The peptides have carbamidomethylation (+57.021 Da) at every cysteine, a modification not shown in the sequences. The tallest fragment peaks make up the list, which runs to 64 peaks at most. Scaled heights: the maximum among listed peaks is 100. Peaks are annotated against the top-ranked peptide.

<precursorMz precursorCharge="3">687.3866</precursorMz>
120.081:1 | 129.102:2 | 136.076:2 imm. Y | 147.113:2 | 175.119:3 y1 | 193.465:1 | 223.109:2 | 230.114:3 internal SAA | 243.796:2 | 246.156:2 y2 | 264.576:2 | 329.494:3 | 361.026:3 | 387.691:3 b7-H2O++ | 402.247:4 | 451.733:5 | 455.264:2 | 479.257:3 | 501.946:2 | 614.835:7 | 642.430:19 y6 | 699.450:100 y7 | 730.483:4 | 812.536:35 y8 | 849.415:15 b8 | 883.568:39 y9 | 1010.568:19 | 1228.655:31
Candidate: KEIGYSNGAVSAALGGLLLAR [0.90]
Modifications: none; Backbone bonds with an ion: 7 of 20; Species: Chlamydomonas reinhardtii; Precursor neutral mass: 2059.138 Da

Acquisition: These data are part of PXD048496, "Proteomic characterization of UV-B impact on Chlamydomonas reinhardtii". The biological source of the sample is Chlamydomonas reinhardtii. Sample conditions: material: cells, membrane-enriched pellet; treatment: UV-B; time: 16 h; medium: High Salt Medium. Proteins were proteolysed with trypsin. MS instrument: Q Exactive HF.